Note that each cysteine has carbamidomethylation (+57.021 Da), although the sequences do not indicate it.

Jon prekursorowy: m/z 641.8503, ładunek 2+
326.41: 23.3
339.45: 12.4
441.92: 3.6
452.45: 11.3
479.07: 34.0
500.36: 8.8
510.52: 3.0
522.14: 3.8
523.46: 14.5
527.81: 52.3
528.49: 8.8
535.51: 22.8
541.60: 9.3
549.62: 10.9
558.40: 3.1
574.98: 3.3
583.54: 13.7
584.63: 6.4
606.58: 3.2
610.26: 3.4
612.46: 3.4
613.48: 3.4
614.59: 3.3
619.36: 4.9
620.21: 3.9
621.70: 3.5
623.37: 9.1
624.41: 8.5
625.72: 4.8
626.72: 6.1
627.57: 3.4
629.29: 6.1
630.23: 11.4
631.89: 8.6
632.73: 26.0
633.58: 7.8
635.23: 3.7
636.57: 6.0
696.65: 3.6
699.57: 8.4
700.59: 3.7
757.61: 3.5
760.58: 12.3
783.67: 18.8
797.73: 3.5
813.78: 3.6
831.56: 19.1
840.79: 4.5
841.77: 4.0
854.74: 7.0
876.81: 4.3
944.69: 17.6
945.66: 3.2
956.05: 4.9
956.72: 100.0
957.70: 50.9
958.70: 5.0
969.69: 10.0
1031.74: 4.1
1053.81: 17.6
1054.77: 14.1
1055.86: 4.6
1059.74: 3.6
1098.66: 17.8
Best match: ALEDAFLAIDAK[Label:13C(6)]
Confidence: very high, 99%
Modifications: a heavy SILAC label on K12
Theoretical neutral mass: 1281.6912 Da
Precursor error: -4.0 ppm
Cleavages seen: 10 of 11
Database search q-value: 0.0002
From protein: Protein phosphatase 1G (PPM1G, O15355)
Location: 93-104
Protein's organism: Homo sapiens
Precursor neutral mass: 1281.686 Da
What each peak is: 831.56 [b8], 783.67 [y7], 1098.66 [y10], 944.69 [b9], 523.46 [y5], 339.45 [y3], 760.58 [b7], 452.45 [y4], 969.69 [y9], 500.36 [b5], 854.74 [y8], 636.57 [y6], 1031.74 [a10], 1059.74 [b10], 945.66 [b9 13C], 606.58 [y11 2+]

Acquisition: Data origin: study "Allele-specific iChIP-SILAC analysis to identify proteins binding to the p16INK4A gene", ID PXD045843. Taxon: Homo sapiens. Sample details: strain: HCT116; material: cells; treatment: anti-FLAG immunoprecipitation (iChIP of p16INK4A locus). Digestion: trypsin. Instrument: LTQ Orbitrap Velos; fragmentation: CID. Low-resolution MS/MS; allow 0.5 m/z on fragment masses.